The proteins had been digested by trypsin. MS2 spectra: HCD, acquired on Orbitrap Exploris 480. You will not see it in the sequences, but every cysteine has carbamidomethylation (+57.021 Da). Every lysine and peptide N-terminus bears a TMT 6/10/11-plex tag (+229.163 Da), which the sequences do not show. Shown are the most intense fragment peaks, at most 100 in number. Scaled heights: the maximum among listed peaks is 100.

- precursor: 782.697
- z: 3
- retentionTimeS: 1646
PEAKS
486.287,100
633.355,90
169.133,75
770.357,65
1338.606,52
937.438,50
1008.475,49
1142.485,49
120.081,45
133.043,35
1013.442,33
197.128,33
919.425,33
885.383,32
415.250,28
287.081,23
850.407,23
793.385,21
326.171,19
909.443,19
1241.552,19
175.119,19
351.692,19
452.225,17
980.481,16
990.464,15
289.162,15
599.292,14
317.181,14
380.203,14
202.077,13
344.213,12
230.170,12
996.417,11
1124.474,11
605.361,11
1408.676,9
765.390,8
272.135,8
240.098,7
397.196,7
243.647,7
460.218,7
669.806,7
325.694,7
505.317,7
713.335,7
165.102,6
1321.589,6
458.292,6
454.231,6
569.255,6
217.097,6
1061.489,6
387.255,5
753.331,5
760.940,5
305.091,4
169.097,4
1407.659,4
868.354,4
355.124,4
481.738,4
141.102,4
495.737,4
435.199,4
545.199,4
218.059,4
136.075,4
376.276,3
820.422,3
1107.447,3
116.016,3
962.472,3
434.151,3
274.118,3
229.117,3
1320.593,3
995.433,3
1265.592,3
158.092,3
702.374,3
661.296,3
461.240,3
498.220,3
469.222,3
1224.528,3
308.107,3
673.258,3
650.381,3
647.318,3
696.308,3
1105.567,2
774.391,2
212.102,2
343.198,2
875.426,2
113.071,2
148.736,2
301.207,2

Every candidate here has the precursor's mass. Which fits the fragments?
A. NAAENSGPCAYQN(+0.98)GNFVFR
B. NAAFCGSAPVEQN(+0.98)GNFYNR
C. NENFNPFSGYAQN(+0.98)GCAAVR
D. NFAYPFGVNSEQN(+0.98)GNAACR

(B)

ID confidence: 0.99
Peak assignments: 120.081 immonium F; 133.043 immonium C(cam); 136.075 immonium Y; 141.102 internal-AP-CO; 158.092 y1-NH3; 169.097 internal-AP; 169.133 internal-PV-CO; 175.119 y1; 197.128 internal-PV; 218.059 internal-CG; 229.117 internal-VE; 230.170 tag ion; 272.135 y2-NH3; 287.081 internal-CGS-H2O; 289.162 y2; 305.091 internal-CGS; 308.107 internal-FC; 326.171 internal-PVE; 344.213 b1; 387.255 a2; 415.250 b2; 435.199 y3-NH3; 452.225 y3; 454.231 internal-PVEQ; 458.292 a3; 486.287 b3; 569.255 internal-PVEQN(+0.98); 599.292 y4; 605.361 a4; 633.355 b4; 661.296 y11-NH3²⁺; 669.806 y11²⁺; 696.308 y5-NH3; 713.335 y5; 753.331 y6-NH3; 765.390 a5; 770.357 y6; 793.385 b5; 850.407 b6; 868.354 y7-NH3; 885.383 y7; 909.443 a7; 919.425 b7-H2O; 937.438 b7; 980.481 a8; 990.464 b8-H2O; 996.417 y8-NH3; 1008.475 b8; 1013.442 y8; 1124.474 y9-H2O; 1142.485 y9; 1224.528 y10-NH3; 1241.552 y10; 1320.593 y11-H2O; 1321.589 y11-NH3; 1338.606 y11